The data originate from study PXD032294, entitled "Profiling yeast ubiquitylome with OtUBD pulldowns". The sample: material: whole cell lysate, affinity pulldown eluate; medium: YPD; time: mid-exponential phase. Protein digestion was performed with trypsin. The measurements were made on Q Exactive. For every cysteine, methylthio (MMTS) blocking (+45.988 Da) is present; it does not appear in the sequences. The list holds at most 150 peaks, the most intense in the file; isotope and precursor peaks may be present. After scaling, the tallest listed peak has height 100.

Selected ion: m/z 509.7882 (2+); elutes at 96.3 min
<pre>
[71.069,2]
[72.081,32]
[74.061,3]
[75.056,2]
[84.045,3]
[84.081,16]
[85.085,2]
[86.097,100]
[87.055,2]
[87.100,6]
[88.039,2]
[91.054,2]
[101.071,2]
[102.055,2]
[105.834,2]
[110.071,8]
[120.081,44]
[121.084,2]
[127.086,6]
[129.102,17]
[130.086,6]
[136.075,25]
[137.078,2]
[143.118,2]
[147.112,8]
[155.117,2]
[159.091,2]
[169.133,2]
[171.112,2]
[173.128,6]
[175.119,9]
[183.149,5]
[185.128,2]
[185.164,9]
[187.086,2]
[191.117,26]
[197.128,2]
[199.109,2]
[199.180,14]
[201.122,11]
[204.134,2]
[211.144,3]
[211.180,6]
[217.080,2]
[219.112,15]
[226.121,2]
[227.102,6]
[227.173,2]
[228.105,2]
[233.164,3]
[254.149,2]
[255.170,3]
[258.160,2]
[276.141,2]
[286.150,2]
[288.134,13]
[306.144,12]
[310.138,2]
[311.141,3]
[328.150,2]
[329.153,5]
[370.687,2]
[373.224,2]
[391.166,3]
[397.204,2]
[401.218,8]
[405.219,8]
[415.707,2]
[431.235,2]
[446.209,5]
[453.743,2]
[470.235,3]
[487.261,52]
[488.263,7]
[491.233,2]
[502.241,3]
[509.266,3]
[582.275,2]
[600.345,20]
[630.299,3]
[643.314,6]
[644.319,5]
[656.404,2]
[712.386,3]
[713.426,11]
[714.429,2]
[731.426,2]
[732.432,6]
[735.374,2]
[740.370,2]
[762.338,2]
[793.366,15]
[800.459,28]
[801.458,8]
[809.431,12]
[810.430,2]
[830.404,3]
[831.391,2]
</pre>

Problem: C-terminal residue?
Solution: It is arginine (R).

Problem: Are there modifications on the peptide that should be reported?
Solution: None.

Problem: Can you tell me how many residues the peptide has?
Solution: A total of 9 residues.

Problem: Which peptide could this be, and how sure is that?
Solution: AFSIIPSQR
P(correct): 99%

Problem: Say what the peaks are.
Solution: 175.119 = y1 | 487.261 = y4 | 600.345 = y5 | 713.426 = y6 | 800.459 = y7 | 219.112 = b2 | 306.144 = b3 | 286.150 = y2-NH3 | 470.235 = y4-NH3 | 288.134 = b3-H2O | 401.218 = b4-H2O | 191.117 = a2 | 173.128 = int. SI-CO | 183.149 = int. IP-CO | 199.180 = int. II-CO | 201.122 = int. SI | 211.144 = int. IP | 227.173 = int. II | 84.045 = imm Q-NH3 | 86.097 = imm L/I | 101.071 = imm Q | 120.081 = imm F | 87.100 = imm L/I+i | 121.084 = imm F+i | 488.263 = y4+i | 714.429 = y6+i | 801.458 = y7+i

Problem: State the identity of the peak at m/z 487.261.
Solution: The annotation at m/z 487.261 is y4, which stands for the last 4 residues (PSQR), charge 1+.